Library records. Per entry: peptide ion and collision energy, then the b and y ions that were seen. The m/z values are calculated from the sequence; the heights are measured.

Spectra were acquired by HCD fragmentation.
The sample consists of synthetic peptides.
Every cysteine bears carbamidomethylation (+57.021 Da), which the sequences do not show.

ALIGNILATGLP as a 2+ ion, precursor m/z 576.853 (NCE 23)
```text
116.07(1000) = y1
185.13(64) = b2
229.15(27) = y2
286.18(13) = y3
298.21(30) = b3
355.23(8) = b4
387.22(24) = y4
458.26(22) = y5
469.28(30) = b5
571.34(32) = y6
582.36(81) = b6
695.45(38) = b7
766.48(47) = b8
855.49(8) = y9
867.53(58) = b9
924.55(511) = b10
968.58(13) = y10
1037.64(478) = b11
```

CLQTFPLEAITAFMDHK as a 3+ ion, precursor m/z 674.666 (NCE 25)
```text
147.11(91) = y1
274.12(570) = b2
284.17(151) = y2
374.68(54) = y6++
399.20(49) = y3
402.18(312) = b3
425.20(115) = y7++
481.74(92) = y8++
503.23(50) = b4
517.26(48) = y9++
530.24(52) = y4
581.78(31) = y10++
650.30(211) = b5
677.31(281) = y5
686.85(868) = y12++
748.34(313) = y6
760.38(427) = y13++
810.91(602) = y14++
849.39(711) = y7
874.94(1000) = y15++
962.48(177) = y8
989.48(43) = b8
1033.51(205) = y9
1060.51(178) = b9
1162.56(132) = y10
1372.69(157) = y12
```

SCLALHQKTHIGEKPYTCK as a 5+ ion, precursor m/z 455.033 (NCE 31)
```text
147.11(627) = y1
248.07(623) = b2
307.14(249) = y2
334.66(742) = y5++
398.70(125) = y6++
408.19(239) = y3
411.54(243) = y10+++
449.57(133) = b12+++
487.92(128) = y12+++
491.74(502) = y8++
520.27(204) = b9++
530.61(101) = y13+++
548.28(466) = y9++
571.25(228) = y4
576.29(1000) = y14+++
588.80(131) = b10++
613.99(539) = y15+++
616.81(201) = y10++
637.67(924) = y16+++
667.33(149) = y11++
668.31(676) = y5
675.36(117) = y17+++
731.38(158) = y12++
795.41(123) = y13++
796.40(168) = y6
982.47(129) = y8
```

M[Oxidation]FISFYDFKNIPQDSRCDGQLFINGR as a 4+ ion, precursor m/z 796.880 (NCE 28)
```text
175.12(22) = y1
295.11(344) = b2
346.18(20) = y3
408.20(417) = b3
459.27(43) = y4
495.23(28) = b4
588.28(150) = y15+++
598.28(14) = b9++
606.34(71) = y5
655.30(61) = b10++
706.69(33) = y18+++
711.84(259) = b11++
711.85(259) = y12++
719.42(32) = y6
755.71(139) = y19+++
769.36(53) = y13++
794.05(46) = y20+++
805.36(14) = b6
833.39(41) = y14++
848.41(145) = y21+++
881.91(1000) = b14++
881.92(1000) = y15++
897.43(151) = y22+++
904.50(56) = y8
926.44(690) = y23+++
938.46(78) = y16++
964.14(358) = y24+++
995.48(167) = y17++
1003.48(20) = b16++
1013.16(62) = y25+++
1059.53(45) = y18++
1133.06(32) = y19++
1190.58(16) = y20++
1195.55(19) = b9
1309.59(25) = b10
1422.68(29) = b11
1422.69(29) = y12
```

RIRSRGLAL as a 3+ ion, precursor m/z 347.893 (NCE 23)
```text
132.10(1000) = y1
203.14(347) = y2
213.65(194) = b3++
335.22(159) = b5++
420.27(116) = b7++
443.29(118) = y8++
455.79(581) = b8++
513.33(949) = b4
616.38(115) = y6
```

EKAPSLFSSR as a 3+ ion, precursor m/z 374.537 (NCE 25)
```text
175.10(12) = y3++
175.12(62) = y1
248.63(176) = y4++
257.14(2) = b5++
258.14(22) = b2
262.15(113) = y2
305.17(14) = y5++
329.18(44) = b3
349.18(855) = y3
397.21(3) = y7++
426.23(4) = b4
496.25(1000) = y4
496.78(9) = y9++
513.27(141) = b5
609.34(123) = y5
626.35(144) = b6
696.37(17) = y6
```

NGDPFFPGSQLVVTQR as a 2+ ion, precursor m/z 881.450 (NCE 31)
```text
172.07(67) = b2
175.12(35) = y1
287.10(73) = b3
303.18(24) = y2
384.15(40) = b4
404.23(75) = y3
503.29(71) = y4
531.22(43) = b5
542.81(85) = y10++
602.36(33) = y5
616.34(69) = y11++
678.29(116) = b6
715.45(19) = y6
843.50(18) = y7
930.54(16) = y8
987.56(65) = y9
1084.61(1000) = y10
1231.68(117) = y11
1378.75(39) = y12
1475.80(75) = y13
```

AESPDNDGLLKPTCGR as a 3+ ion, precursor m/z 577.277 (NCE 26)
```text
201.09(340) = b2
288.12(117) = b3
295.64(53) = y5++
359.69(22) = y6++
501.28(46) = y9++
558.80(32) = y10++
590.27(215) = y5
615.82(113) = y11++
673.33(171) = y12++
718.37(61) = y6
721.86(744) = y13++
765.37(1000) = y14++
829.89(26) = y15++
831.45(41) = y7
1001.56(29) = y9
1116.58(8) = y10
```

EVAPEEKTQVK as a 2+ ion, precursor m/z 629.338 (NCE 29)
```text
147.11(70) = y1
229.12(238) = b2
246.18(37) = y2
300.16(80) = b3
374.24(10) = y3
431.24(13) = y7++
475.29(54) = y4
479.76(1000) = y8++
515.28(622) = y9++
564.82(30) = y10++
603.38(56) = y5
655.29(4) = b6
732.43(90) = y6
861.47(75) = y7
958.52(567) = y8
1012.49(29) = b9
1029.56(203) = y9
1111.56(16) = b10
```

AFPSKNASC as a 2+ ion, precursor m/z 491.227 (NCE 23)
```text
179.05(65) = y1
219.11(78) = b2
266.08(15) = y2
382.17(1000) = y7++
455.71(12) = y8++
579.26(21) = y5
666.29(62) = y6
763.34(384) = y7
803.40(8) = b8
```

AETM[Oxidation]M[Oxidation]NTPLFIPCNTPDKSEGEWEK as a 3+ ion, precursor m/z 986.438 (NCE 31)
```text
147.11(192) = y1
201.09(99) = b2
276.16(119) = y2
462.23(151) = y3
648.30(115) = y5
653.30(103) = y11++
790.34(97) = y13++
838.86(1000) = y14++
895.41(211) = y15++
968.94(85) = y16++
992.47(201) = y8
1074.01(230) = y18++
1181.55(124) = y20++
1204.55(379) = y10
1305.60(109) = y11
1676.72(563) = y14
```

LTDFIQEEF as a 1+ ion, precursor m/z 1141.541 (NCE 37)
```text
166.09(221) = y1
215.14(311) = b2
330.17(1000) = b3
477.23(259) = b4
552.23(53) = y4
```

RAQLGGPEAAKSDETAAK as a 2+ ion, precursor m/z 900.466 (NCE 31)
```text
147.11(121) = y1
218.15(269) = y2
228.15(74) = b2
289.19(413) = y3
356.20(166) = b3
390.23(461) = y4
440.74(41) = b9++
469.29(252) = b4
519.28(527) = y5
526.31(206) = b5
583.33(238) = b6
583.82(67) = b12++
634.30(141) = y6
641.33(189) = b13++
705.85(113) = b14++
721.34(417) = y7
756.38(159) = b15++
791.89(324) = b16++
809.43(654) = b8
827.41(522) = b17++
849.43(173) = y8
880.46(469) = b9
920.47(119) = y9
951.50(1000) = b10
991.51(129) = y10
1079.60(384) = b11
1166.63(101) = b12
1281.65(398) = b13
1410.70(197) = b14
```